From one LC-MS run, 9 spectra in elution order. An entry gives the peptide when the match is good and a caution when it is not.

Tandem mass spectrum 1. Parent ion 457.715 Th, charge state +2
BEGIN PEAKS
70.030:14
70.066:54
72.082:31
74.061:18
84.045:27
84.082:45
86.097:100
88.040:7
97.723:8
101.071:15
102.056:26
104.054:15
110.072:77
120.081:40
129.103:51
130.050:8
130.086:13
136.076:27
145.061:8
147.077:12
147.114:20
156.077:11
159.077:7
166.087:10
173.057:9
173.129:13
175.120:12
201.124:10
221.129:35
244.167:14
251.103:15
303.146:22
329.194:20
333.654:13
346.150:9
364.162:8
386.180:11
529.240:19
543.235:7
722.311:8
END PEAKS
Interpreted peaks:
166.087  y1
303.146  y2
529.240  y4
333.654  y5(2+)
386.180  b3
74.061  a1
221.129  a2
346.150  internal HPE-18
364.162  internal HPE
70.066  imm. P
84.045  imm. E-18
102.056  imm. E
110.072  imm. H
120.081  imm. F
Suggested sequence: TFHPEHF, probability 35%

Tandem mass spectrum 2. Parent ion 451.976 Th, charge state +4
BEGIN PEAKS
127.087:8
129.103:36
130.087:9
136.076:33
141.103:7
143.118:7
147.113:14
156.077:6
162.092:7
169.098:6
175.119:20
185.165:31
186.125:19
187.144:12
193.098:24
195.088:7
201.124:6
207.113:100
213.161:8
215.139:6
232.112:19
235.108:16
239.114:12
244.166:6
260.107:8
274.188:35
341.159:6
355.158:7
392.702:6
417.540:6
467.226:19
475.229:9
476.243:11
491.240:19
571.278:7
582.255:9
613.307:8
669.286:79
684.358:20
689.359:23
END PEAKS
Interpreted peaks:
175.119  y1
274.188  y2
476.243  y4
613.307  y5
239.114  b2
355.158  b6(2+)
Suggested sequence: THEFGHALGLEHSDVR, probability 85%
Intensity explained: 13% | Bonds covered: 6 of 15

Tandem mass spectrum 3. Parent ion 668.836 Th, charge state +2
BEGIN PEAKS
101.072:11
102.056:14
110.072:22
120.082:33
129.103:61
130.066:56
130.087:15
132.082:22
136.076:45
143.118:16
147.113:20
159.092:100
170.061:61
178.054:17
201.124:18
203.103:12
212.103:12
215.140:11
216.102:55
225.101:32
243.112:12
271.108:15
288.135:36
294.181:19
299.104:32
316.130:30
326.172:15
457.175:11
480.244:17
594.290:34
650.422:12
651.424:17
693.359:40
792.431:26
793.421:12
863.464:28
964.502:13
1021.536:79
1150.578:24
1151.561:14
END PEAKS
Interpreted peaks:
147.113  y1
294.181  y2
480.244  y4
594.290  y5
693.359  y6
792.431  y7
863.464  y8
964.502  y9
1021.536  y10
1150.578  y11
316.130  b2
129.103  y1-18
130.087  y1-17
288.135  a2
102.056  imm. E
120.082  imm. F
159.092  imm. W
Suggested sequence: WEGTAVVNGEFK, probability 99%
Intensity explained: 53% | Bonds covered: 10 of 11

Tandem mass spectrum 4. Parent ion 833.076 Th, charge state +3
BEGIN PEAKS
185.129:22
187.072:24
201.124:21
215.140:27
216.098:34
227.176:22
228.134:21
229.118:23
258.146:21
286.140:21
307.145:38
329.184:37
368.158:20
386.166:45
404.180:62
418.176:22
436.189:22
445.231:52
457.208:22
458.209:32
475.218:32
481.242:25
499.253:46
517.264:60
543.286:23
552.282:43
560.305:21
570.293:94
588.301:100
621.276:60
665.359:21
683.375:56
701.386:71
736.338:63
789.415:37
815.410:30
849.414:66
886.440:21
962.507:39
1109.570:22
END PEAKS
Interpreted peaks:
307.145  y2
436.189  y3
736.338  y6
849.414  y7
962.507  y8
1109.570  y9
543.286  b4
886.440  b7
418.176  y3-18
Suggested sequence: KWLDSQQGQGEEFLINSVEC[Carbamidomethyl]K isolated at M+2, probability 90%
Intensity explained: 21% | Bonds covered: 8 of 20

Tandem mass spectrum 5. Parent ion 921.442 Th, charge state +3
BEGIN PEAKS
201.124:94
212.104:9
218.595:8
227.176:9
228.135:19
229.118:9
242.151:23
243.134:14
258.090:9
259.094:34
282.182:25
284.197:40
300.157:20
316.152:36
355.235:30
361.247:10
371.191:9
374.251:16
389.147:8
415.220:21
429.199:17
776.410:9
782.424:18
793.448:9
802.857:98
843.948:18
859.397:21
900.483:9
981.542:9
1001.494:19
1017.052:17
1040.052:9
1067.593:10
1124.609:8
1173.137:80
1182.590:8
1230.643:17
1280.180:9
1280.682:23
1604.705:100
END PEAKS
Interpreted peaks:
374.251  y3
1604.705  y13
802.857  y13(2+)
859.397  y14(2+)
300.157  b3
429.199  b4
242.151  internal AGL
284.197  internal GLL
355.235  internal AGLL
371.191  internal EAGL
389.147  internal C[Carbamidomethyl]ID
Suggested sequence: GIEEMEAGLLIPC[Carbamidomethyl]IDEGEEWDKAR isolated at M+2, probability 60%

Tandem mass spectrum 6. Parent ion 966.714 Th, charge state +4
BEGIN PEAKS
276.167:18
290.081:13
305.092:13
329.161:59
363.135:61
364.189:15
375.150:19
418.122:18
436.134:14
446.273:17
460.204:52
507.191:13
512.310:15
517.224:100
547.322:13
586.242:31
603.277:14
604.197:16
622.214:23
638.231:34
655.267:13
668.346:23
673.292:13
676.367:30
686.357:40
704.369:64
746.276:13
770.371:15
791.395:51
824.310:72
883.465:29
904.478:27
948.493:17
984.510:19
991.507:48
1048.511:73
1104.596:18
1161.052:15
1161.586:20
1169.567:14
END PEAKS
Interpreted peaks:
276.167  y2
446.273  y4
547.322  y5
676.367  y6
791.395  y7
904.478  y8
991.507  y9
1104.596  y10
655.267  b5-18
Suggested sequence: QMEFHPGKDPLLLVSGEDDLDMC[Carbamidomethyl]ELSLDETGLTR isolated at M+3, probability 60%

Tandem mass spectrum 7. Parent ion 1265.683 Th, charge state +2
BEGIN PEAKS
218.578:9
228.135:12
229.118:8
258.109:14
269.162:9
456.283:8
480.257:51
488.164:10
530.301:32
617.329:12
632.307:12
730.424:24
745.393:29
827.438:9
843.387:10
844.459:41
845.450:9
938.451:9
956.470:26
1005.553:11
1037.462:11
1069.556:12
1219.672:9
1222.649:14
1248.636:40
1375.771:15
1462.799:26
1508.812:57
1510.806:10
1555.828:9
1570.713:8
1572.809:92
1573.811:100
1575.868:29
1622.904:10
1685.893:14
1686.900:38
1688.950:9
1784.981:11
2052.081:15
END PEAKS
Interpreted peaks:
530.301  y4
730.424  y6
1572.809  y14
1685.893  y15
1784.981  y16
632.307  b5
745.393  b6
844.459  b7
1508.812  y14-64
1069.556  y19-17(2+)
827.438  b7-17
1573.811  y14 iso1
1686.900  y15 iso1
Suggested sequence: FVQEQLVLPDGM[Oxidation]VDLVSLNIQR isolated at M+1, probability 85%
Intensity explained: 54% | Bonds covered: 6 of 21

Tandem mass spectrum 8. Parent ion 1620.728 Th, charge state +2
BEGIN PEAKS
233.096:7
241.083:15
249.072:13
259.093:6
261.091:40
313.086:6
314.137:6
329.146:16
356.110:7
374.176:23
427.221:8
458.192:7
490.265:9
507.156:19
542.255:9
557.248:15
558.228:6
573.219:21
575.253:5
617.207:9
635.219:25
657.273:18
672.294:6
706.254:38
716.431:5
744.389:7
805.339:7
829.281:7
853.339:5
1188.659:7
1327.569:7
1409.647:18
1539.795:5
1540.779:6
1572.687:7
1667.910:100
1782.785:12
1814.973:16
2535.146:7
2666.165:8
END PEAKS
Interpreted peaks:
249.072  y2
507.156  y4
635.219  y5
706.254  y6
1409.647  y12
1782.785  y15
261.091  b2
374.176  b3
575.253  b5
672.294  b6
1572.687  b14
617.207  y5-18
557.248  b5-18
558.228  b5-17
1327.569  b12-17
233.096  a2
241.083  internal EE-18
259.093  internal EE
314.137  internal PSE
329.146  internal AQE
427.221  internal PSEL
458.192  internal AQEE
657.273  internal PSELDD
Suggested sequence: MELSNPSELDDLLDEEAYKELVAQEEDD isolated at M+1, probability 85%
Intensity explained: 58% | Bonds covered: 11 of 27

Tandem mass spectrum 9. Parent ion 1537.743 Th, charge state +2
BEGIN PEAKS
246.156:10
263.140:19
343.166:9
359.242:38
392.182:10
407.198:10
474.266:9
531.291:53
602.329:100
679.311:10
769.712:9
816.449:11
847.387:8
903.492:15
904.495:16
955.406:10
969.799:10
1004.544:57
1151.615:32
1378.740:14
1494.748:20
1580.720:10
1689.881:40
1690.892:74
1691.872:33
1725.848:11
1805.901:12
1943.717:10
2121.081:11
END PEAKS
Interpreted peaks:
246.156  y2
359.242  y3
474.266  y4
531.291  y5
602.329  y6
816.449  y8
903.492  y9
1004.544  y10
1151.615  y11
1378.740  y13
1689.881  y16
263.140  b2
847.387  b7-18
392.182  internal YLD
904.495  y9 iso1
1690.892  y16 iso1
Suggested sequence: VYLDTWSSDAEDPVDNLFTSTIAGDLAR isolated at M+3, probability 85%
Intensity explained: 75% | Bonds covered: 12 of 27

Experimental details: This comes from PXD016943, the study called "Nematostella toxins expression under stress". The biological material was derived from Nematostella vectensis. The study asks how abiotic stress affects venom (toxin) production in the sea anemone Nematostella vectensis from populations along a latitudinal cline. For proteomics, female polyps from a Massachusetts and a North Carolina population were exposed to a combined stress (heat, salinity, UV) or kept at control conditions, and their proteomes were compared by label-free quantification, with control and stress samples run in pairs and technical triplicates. Three female polyps per tube frozen in liquid nitrogen, lysed in 8 M urea/400 mM ammonium bicarbonate, centrifuged, BCA assay; 10 µg protein analysed by LC-MS/MS on Q Exactive Plus, label-free quantification, technical triplicates. Recorded for this sample: material: whole polyps (3 females pooled); strain: North Carolina population; treatment: control (20 °C, normal conditions). Protein digestion was performed with trypsin. Method used for fragmentation: HCD.